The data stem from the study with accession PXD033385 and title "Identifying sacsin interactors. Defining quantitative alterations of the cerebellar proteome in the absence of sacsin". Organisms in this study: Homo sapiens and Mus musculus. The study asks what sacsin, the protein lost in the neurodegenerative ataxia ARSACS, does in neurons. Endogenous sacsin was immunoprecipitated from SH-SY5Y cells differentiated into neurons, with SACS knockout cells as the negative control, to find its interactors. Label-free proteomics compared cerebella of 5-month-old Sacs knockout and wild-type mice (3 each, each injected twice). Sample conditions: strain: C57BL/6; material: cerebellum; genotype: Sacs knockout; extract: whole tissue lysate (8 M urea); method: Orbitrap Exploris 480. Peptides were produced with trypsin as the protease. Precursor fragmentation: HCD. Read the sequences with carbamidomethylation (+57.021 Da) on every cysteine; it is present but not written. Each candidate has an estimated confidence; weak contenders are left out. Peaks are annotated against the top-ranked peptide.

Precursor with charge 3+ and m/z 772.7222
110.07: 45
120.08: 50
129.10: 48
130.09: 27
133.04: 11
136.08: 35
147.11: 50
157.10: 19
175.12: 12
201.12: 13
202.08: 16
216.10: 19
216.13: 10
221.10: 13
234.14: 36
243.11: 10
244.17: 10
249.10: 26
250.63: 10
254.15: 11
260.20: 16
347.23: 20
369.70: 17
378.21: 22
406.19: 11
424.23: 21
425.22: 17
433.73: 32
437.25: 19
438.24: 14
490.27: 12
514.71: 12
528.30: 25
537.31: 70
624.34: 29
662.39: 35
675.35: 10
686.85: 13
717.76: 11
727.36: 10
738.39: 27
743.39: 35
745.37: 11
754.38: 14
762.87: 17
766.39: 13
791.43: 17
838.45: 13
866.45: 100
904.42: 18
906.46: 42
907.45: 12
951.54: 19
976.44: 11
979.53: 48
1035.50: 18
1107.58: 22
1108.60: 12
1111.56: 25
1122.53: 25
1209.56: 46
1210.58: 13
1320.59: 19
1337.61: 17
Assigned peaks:
866.45	b8
537.31	b5
120.08	imm. F
147.11	y1
129.10	y1-H2O
979.53	b9
1209.56	y11
906.46	y8
234.14	y2
662.39	y6
433.73	b8++
624.34	b6
130.09	y1-NH3
738.39	b7
1122.53	y10
1107.58	b10
424.23	b4
347.23	y3
951.54	a9
1320.59	y12-NH3
216.10	internal QS
1035.50	y9
1337.61	y12
791.43	y7
425.22	b8-NH3++
369.70	b7++
202.08	internal SN
201.12	internal LS
490.27	b9++
216.13	y2-H2O
Possible sequences:
* RN[Ammonia-loss]GLLSNQLQSSEDEPAFISK (0.70)
Neutral mass: 2315.145 Da